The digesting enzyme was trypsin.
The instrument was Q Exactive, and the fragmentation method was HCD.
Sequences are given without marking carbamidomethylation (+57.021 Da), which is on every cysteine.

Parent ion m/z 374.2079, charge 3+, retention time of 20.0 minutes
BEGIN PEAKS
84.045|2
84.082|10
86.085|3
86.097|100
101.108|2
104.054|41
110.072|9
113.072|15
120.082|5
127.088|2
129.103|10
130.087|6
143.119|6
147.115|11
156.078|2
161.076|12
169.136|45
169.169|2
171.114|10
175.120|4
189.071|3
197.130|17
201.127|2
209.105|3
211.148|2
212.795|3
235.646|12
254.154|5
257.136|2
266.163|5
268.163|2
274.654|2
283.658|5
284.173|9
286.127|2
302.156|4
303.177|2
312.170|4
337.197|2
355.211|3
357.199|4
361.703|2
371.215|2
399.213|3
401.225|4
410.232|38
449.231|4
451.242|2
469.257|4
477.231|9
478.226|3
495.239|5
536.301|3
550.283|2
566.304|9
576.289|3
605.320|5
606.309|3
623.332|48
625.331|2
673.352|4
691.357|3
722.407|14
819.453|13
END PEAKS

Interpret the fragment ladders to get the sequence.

In neutral form, the 3+ precursor at m/z 374.2079 has a mass of 1119.602 Da.

y fragments, read from the C-terminus, starting with one water and one proton (19.018):
y1 147.115: +128.097 = K
y2 284.173: +137.058 = H
y3 355.211: +71.038 = A
y4 469.257: +114.046 = N
y5 566.304: +97.047 = P
y6 623.332: +57.028 = G
y7 722.407: +99.075 = V
y8 819.453: +97.046 = P
The gap from the last y ion to the whole peptide (MH+) is 301.16, which corresponds to an open gap

b series read N-terminus first; origin at a proton (1.007):
b2 171.114: +170.107 = a gap that could be A + V, or G + L/I
b3 302.156: +131.042 = M
b4 399.213: +97.057 = P

These singly charged ions give only part of the sequence: <170.107>MPVGPNAHK.

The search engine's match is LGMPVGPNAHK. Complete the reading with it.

170.107: LG, 170.106 by calculation
Calculated mass 1119.586 Da; observed 1119.602 Da.

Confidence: 99%
Assignments: 84.082 [K-NH3 immonium] | 86.097 [L/I immonium] | 101.108 [K immonium] | 104.054 [M immonium] | 110.072 [H immonium] | 129.103 [y1-H2O] | 130.087 [y1-NH3] | 143.119 [a2] | 147.115 [y1] | 161.076 [internal-GM-CO] | 169.136 [internal-PV-CO] | 171.114 [b2] | 189.071 [internal-GM] | 197.130 [internal-PV] | 209.105 [internal-AH] | 254.154 [internal-PVG] | 266.163 [y2-H2O] | 283.658 [y5^2] | 284.173 [y2] | 286.127 [internal-GMP] | 302.156 [b3] | 312.170 [y6^2] | 355.211 [y3] | 361.703 [y7^2] | 371.215 [a4] | 399.213 [b4] | 410.232 [y8^2] | 451.242 [y4-H2O] | 469.257 [y4] | 566.304 [y5] | 606.309 [y6-NH3] | 623.332 [y6] | 722.407 [y7] | 819.453 [y8]